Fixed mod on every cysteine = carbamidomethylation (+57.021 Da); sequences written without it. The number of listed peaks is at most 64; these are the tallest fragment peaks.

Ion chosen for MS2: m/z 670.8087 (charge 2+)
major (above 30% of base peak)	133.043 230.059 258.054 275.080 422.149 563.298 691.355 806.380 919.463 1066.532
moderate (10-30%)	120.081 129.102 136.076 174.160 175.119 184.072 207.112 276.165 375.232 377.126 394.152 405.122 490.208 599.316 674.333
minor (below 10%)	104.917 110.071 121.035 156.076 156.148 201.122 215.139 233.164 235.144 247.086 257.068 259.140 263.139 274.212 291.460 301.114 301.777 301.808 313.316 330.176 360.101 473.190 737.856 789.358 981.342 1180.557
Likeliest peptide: CNFLDQGMVTR, probability 0.99
Precursor error: +1.2 ppm; Taxon: Mus musculus; Termini: one end was not made by the enzyme; Stretches of unproven order: G7-M8
Matched peaks:
b2+	275.080
y7+	806.380
y6+	691.355
y8+	919.463
b3+	422.149
y9+	1066.532
y5+	563.298
a1+	133.043
b2-NH3+	258.054
y6-NH3+	674.333
imm. F	120.081
y1+	175.119
y2+	276.165
b3-NH3+	405.122
a3+	394.152
y3+	375.232
b2-H2O+	257.068
DQG internal	301.114
y2-NH3+	259.140
y7-NH3+	789.358
VT internal	201.122
a2+	247.086
y10+	1180.557

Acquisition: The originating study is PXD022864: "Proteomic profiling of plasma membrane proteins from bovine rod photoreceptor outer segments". Organisms in this study: Bos taurus and Mus musculus. The sample: material: retina serial section; section number: 1. Cleaved with trypsin. MS2 spectra: HCD, acquired on Q Exactive HF.